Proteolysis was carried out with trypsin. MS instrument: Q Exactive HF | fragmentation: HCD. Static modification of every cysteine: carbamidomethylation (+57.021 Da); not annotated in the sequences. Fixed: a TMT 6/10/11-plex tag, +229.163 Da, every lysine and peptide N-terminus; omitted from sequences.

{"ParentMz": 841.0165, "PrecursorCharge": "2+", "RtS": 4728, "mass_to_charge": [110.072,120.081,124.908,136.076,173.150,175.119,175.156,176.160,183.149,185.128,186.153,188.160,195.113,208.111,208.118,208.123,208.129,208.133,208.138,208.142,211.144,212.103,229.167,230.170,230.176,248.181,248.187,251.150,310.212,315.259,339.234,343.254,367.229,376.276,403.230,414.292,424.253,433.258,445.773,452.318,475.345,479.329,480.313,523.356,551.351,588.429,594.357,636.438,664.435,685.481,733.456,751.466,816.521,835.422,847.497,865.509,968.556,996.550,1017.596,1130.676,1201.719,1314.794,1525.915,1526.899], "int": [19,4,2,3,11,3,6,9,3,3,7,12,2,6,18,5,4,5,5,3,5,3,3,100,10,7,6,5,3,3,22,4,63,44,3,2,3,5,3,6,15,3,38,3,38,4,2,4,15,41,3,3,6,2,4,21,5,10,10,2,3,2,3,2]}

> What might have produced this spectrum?
1) HLAISNMPLVK (99%)

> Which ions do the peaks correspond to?
intact tag (230.170), b1 (367.229), y1 (376.276), y4 (685.481), b3 (551.351), b2 (480.313), a1 (339.234), b6 (865.509), Imm-H (110.072), y2 (475.345), b4 (664.435), y7 (1017.596), b7 (996.550), a2 (452.318), y5 (816.521), int(PL) (211.144), a7 (968.556), b6++ (433.258), a4 (636.438), b6-H2O (847.497), y3 (588.429), int(PL-CO) (183.149), y9 (1201.719), b5 (751.466), b5-H2O (733.456), int(LA) (185.128), a3 (523.356), int(PLV) (310.212), b6-H2O++ (424.253), y8 (1130.676), y10 (1314.794)

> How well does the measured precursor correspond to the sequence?
With a calculated m/z of 841.0154, the error comes to +1.3 ppm.

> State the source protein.
Endoplasmic reticulum aminopeptidase 1 (ERAP1, Q9NZ08), residues 213 to 223.